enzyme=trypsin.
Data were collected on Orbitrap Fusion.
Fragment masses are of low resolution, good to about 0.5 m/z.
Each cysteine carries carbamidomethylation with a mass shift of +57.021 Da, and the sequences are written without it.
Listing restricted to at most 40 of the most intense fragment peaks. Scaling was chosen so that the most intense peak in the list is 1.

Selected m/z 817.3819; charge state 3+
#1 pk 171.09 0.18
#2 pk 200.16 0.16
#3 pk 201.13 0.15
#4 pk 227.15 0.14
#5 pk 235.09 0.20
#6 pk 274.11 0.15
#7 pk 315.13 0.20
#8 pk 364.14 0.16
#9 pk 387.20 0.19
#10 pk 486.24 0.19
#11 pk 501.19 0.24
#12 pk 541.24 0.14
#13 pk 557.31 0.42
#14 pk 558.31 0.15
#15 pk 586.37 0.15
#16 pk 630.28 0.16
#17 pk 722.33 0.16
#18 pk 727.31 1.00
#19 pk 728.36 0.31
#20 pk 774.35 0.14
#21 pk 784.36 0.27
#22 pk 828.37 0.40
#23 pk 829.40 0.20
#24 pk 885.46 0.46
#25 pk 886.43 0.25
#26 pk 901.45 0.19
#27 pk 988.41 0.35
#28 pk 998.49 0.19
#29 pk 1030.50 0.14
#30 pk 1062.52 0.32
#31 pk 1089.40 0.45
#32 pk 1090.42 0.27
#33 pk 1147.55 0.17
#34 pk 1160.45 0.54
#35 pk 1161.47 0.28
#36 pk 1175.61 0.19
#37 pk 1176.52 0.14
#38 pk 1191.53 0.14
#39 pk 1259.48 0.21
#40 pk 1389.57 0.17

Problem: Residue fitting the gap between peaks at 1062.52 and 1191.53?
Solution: The residue mass of glutamate (E) is 129.04, which matches the gap of 129.01.

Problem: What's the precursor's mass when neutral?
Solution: Applying (m/z − 1.00728) × 3 yields 2449.124 Da.

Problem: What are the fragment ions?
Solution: y3 = 501.19; y4 = 630.28; y5 = 727.31; y5²⁺ = 364.14; y6 = 828.37; y7 = 988.41; y8 = 1089.40; y9 = 1160.45; y10 = 1259.48; b2 = 171.09; b9 = 1062.52; b10 = 1191.53; b4-H2O = 387.20; y5 M+1 = 728.36; y6 M+1 = 829.40; y8 M+1 = 1090.42; y9 M+1 = 1161.47

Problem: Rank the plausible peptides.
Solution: LGFSIDWDKEVATCTPEYYR (confidence 99%)